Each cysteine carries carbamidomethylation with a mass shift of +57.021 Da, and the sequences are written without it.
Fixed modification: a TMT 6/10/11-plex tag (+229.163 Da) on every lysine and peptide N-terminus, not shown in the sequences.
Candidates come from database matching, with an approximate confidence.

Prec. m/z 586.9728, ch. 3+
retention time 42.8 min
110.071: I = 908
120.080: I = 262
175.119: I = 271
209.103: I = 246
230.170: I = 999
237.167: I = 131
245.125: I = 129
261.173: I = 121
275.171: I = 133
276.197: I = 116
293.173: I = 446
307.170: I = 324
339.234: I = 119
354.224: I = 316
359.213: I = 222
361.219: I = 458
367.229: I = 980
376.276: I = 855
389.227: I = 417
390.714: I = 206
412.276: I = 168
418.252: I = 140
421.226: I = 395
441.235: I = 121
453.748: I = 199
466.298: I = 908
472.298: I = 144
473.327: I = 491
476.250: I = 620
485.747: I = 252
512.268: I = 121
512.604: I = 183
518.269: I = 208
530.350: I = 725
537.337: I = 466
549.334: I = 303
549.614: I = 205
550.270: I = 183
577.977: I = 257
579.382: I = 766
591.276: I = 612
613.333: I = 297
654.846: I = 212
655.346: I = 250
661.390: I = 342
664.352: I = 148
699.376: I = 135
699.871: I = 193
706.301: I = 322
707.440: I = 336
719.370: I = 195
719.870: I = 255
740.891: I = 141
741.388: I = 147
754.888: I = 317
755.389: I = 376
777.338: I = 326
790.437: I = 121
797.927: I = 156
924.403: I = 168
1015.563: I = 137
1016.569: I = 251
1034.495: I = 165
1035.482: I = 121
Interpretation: HVLQQFADN[Deamidated]DVSR, probability 0.99
Modified residues: deamidation on N9 | Monoisotopic mass: 1757.8900 Da | Error: +3.8 ppm | Matched intensity: 43% | Cleavages seen: 11 of 12 | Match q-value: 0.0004 | Source protein: Peroxisomal multifunctional enzyme type 2 (Hsd17b4, P51660) | Species: Mus musculus | Observed mass: 1757.897 Da | Residues whose order the peaks leave open: V11-S12
Annotation:
110.071 → imm(H)
120.080 → imm(F)
175.119 → y1
230.170 → tag ion
245.125 → y2-17
339.234 → a1
354.224 → b4^2
361.219 → y3
367.229 → b1
418.252 → b5^2
466.298 → b2
476.250 → y4
579.382 → b3
591.276 → y5
706.301 → y6
707.440 → b4
777.338 → y7
924.403 → y8

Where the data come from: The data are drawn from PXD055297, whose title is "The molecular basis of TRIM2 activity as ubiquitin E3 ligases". The study covers Homo sapiens and Mus musculus. Experimental condition: method: TMT isobaric labelling, high pH reversed-phase fractionation, nanoLC-MS/MS DDA; fraction: fraction 10. Cleavage enzyme: trypsin. The technique used to fragment the peptides was HCD.